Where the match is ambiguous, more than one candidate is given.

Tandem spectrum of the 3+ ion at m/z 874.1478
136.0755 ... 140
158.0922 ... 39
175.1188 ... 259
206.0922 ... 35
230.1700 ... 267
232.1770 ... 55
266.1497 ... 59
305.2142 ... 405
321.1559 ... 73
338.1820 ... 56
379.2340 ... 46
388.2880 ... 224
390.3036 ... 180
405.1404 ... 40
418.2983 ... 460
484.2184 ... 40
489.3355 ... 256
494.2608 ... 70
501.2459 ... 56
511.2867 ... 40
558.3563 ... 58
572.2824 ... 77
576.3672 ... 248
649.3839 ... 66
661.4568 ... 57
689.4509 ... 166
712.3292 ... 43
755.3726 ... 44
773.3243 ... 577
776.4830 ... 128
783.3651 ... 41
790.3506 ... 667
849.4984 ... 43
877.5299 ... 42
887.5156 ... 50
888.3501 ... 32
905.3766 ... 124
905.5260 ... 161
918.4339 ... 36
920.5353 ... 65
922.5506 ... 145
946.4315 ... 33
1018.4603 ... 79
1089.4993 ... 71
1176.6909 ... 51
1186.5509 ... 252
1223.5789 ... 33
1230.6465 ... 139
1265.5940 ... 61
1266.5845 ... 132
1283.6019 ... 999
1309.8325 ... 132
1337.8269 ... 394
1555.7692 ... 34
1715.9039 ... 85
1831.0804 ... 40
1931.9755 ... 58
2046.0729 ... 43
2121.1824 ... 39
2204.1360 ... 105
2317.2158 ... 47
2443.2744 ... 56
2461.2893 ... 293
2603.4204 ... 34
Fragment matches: 175.1188 is y1+; 338.1820 is y2+; 501.2459 is y3+; 572.2824 is y4+; 790.3506 is y5+; 905.3766 is y6+; 1018.4603 is y7+; 1089.4993 is y8+; 1186.5509 is y9+; 1283.6019 is y10+; 1715.9039 is y11+; 1931.9755 is y13+; 418.2983 is b1+; 489.3355 is b2+; 576.3672 is b3+; 689.4509 is b4+; 776.4830 is b5+; 905.5260 is b6+; 1337.8269 is b7+; 1831.0804 is b12+; 158.0922 is y1-NH3+; 321.1559 is y2-NH3+; 484.2184 is y3-NH3+; 773.3243 is y5-NH3+; 888.3501 is y6-NH3+; 1265.5940 is y10-H2O+; 1266.5845 is y10-NH3+; 558.3563 is b3-H2O+; 887.5156 is b6-H2O+; 390.3036 is a1+; 661.4568 is a4+; 877.5299 is a6+; 1309.8325 is a7+; 266.1497 is int. PPA; 379.2340 is int. PPAI; 405.1404 is int. DW[Dioxidation]A; 494.2608 is int. PPAID; 649.3839 is int. SEK[TMTpro]; 712.3292 is int. PPAIDW[Dioxidation]; 136.0755 is imm Y; 305.2142 is cleaved tag
Best candidate: [TMTpro]-LASLSEK[TMTpro]PPAIDW[Dioxidation]AYYR, fairly confident
Precursor mass error: +0.8 ppm
Share of listed intensity explained: 79%
Backbone bonds with an ion: 16 of 16
From protein: ATP synthase peripheral stalk subunit d, mitochondrial (Atp5pd, Q9DCX2)
Residues: 42-58
Taxon: Mus musculus
Measured neutral mass: 2619.422 Da

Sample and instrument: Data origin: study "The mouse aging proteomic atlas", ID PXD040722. The sample was taken from Mus musculus. The sample: strain: C57BL/6J; genotype: wild type; mixed in run: ages 6, 15, 24 and 30 months. Proteolysis: trypsin. The instrument used was Orbitrap Fusion Lumos.